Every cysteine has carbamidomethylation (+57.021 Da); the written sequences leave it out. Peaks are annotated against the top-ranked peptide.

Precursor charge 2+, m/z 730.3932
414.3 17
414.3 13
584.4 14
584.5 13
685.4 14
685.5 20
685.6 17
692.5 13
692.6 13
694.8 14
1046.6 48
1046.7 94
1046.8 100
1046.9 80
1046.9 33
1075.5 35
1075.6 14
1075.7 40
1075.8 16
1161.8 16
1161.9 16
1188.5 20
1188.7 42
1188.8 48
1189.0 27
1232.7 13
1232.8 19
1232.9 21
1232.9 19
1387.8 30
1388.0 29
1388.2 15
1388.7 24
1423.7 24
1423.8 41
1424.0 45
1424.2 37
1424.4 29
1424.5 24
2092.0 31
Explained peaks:
- y6, 692.5
- y10, 1046.8
- y11, 1161.9
- y12, 1232.9
- b4, 414.3
Best hit: LNADPASVVFDAIK [good]
Mods: none | Molecular formula: C66H106N16O21 | Calculated monoisotopic mass: 1458.7718 Da | Share of listed intensity explained: 14% | Cleavages seen: 4 of 13 | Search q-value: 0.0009 | Protein: Signal recognition particle receptor FtsY (ftsY, Q6MTB9) | Protein positions: 252-265 | Observed mass: 1458.772 Da

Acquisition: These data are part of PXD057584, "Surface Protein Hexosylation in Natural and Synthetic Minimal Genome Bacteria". Organisms in this study: Mycoplasmoides genitalium G37 and Mycoplasma mycoides subsp. capri str. GM12. The sample: strain: JCVI-Syn3A; material: membrane-enriched cell fraction; genotype: synthetic minimal genome; medium: SP4 medium with 3 mg/mL maltose; time: stationary phase; extract: trypsin/Lys-C digest, C18 cleanup. Digestion protease: trypsin. Data were collected on LTQ Orbitrap Velos Pro. Fragment tolerance: 0.5 m/z.